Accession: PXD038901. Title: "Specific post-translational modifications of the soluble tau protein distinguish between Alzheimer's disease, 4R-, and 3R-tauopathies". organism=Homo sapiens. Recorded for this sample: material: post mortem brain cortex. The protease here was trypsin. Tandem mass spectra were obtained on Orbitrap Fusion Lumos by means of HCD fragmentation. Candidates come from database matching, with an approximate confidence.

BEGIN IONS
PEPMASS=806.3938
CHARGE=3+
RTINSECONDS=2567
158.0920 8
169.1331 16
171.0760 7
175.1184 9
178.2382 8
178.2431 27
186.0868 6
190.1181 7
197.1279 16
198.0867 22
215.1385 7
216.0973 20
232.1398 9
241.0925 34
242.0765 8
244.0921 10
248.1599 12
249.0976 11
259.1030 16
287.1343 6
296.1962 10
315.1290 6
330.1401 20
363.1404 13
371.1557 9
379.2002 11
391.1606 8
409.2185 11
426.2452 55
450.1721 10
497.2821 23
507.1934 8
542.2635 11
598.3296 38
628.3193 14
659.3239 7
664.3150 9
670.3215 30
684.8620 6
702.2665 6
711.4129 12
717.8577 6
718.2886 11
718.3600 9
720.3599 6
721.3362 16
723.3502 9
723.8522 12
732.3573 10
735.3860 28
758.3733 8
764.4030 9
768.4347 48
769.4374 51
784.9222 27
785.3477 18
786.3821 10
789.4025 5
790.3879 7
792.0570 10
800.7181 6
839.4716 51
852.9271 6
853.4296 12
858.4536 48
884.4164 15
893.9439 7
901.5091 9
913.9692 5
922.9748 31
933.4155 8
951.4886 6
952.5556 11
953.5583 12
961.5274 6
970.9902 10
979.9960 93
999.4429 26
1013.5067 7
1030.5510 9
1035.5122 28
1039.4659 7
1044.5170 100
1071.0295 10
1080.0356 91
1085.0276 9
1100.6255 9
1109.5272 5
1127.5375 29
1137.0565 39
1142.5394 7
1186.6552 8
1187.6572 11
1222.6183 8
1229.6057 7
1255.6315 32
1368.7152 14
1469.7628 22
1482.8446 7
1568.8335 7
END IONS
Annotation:
m/z 248.1599: y2 +TK
m/z 379.2002: y3 +M
m/z 542.2635: y4 +Y
m/z 670.3215: y6 +GA
m/z 785.3477: y7 +D
m/z 884.4164: y8 +V
m/z 999.4429: y9 +D
m/z 1127.5375: y10 +K
m/z 1255.6315: y11 +K
m/z 628.3193: y11^2+
m/z 1368.7152: y12 +I
m/z 684.8620: y12^2+
m/z 1469.7628: y13 +T
m/z 735.3860: y13^2+
m/z 1568.8335: y14 +V
m/z 784.9222: y14^2+
m/z 858.4536: y15^2+ +F
m/z 922.9748: y16^2+ +E
m/z 979.9960: y17^2+ +N
m/z 1044.5170: y18^2+ +E
m/z 1080.0356: y19^2+ +A
m/z 720.3599: y19^3+
m/z 1137.0565: y20^2+ +N
m/z 259.1030: b2 +(+43.01)-TN
m/z 330.1401: b3 +A
m/z 702.2665: b6 +ENE
m/z 1109.5272: y10-H2O
m/z 913.9692: y16-H2O^2+
m/z 970.9902: y17-H2O^2+
m/z 1035.5122: y18-H2O^2+
m/z 1071.0295: y19-H2O^2+
m/z 241.0925: b2-H2O
m/z 242.0765: b2-NH3
m/z 758.3733: b13-H2O^2+
m/z 800.7181: precursor-NH3^3+
m/z 158.0920: int. NA-CO
m/z 186.0868: int. NA
m/z 197.1279: int. TI-H2O
m/z 215.1385: int. TI
m/z 216.0973: int. EN-CO
m/z 244.0921: int. EN
m/z 315.1290: int. NAE
m/z 391.1606: int. NEF
Top candidate: (+43.01)-TNAENEFVTIKKDVDGAYMTK (65%); another sequence or form (35%)
Precursor neutral mass: 2416.160 Da